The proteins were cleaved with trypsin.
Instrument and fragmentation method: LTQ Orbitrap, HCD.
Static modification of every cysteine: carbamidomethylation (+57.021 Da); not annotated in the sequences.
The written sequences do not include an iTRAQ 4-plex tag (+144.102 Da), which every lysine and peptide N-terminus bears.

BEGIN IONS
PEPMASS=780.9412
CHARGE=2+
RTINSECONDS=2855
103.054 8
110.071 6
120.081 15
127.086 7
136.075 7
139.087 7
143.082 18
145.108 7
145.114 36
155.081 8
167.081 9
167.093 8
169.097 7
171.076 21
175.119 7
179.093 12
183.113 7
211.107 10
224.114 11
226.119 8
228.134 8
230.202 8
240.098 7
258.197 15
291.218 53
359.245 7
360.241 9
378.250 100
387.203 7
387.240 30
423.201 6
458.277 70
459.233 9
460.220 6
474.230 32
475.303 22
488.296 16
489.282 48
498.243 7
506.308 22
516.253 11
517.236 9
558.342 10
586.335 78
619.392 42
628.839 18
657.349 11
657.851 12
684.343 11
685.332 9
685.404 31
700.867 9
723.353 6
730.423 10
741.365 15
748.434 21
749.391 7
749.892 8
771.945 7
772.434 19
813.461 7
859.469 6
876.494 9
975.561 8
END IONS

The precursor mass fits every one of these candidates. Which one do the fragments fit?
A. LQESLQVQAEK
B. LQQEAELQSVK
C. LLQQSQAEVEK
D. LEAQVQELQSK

Answer: D
Tally of matched b and y ions: 2 for A, 2 for B, 2 for C and 13 for D.

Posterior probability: 99%
Annotated peaks:
  228.13 int QV
  230.20 a1
  258.20 b1
  291.22 y1
  359.25 a2
  360.24 y2-H2O
  378.25 y2
  387.24 b2
  458.28 b3
  488.30 y3-H2O
  489.28 y3-NH3
  506.31 y3
  558.34 a4
  586.34 b4
  619.39 y4
  685.40 b5
  730.42 y5-H2O
  748.43 y5
  771.95 parent-H2O^2
  772.43 parent-NH3^2
  813.46 b6
  859.47 y6-NH3
  876.49 y6
  975.56 y7